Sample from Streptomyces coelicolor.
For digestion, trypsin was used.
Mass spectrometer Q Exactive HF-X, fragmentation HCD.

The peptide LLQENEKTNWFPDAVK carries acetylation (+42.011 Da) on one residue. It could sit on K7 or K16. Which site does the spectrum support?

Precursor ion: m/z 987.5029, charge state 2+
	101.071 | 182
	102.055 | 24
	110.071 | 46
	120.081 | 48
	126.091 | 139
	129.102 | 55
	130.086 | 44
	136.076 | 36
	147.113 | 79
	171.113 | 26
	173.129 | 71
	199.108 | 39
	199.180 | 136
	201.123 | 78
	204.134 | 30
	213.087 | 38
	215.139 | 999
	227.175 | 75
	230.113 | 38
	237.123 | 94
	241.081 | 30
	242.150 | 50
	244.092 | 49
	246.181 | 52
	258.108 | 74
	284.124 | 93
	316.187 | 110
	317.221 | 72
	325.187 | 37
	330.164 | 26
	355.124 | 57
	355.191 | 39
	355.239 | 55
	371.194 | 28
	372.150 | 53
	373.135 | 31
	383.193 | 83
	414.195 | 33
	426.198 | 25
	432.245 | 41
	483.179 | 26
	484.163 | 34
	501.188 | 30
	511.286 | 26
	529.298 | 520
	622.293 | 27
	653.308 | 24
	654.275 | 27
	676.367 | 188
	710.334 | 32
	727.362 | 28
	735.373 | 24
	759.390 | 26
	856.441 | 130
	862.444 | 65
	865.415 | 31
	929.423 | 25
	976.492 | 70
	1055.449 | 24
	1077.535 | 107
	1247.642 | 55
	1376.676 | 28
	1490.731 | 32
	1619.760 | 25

The modification is located at K7, i.e. LLQENEK(ac)TNWFPDAVK. The ions y5 at 529.298, y6 at 676.367 and y9 at 1077.535 fit K7 and not K16.

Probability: 99%
Peak annotations: immonium Q = 101.071 | immonium E = 102.055 | immonium F = 120.081 | immonium K(ac)-NH3 = 126.091 | y1-H2O = 129.102 | y1-NH3 = 130.086 | y1 = 147.113 | a2 = 199.180 | b2 = 227.175 | y2 = 246.181 | int PDA = 284.124 | y3 = 317.221 | int ENE-H2O = 355.124 | int LQE = 371.194 | int QEN = 372.150 | int ENE = 373.135 | int PDAV = 383.193 | int NEK(ac) = 414.195 | y4 = 432.245 | y5-H2O = 511.286 | y5 = 529.298 | y6 = 676.367 | b6-NH3 = 710.334 | b6 = 727.362 | y7 = 862.444 | y14-H2O^2 = 865.415 | y8 = 976.492 | y9 = 1077.535 | y10 = 1247.642 | y11 = 1376.676 | y12 = 1490.731 | y13 = 1619.760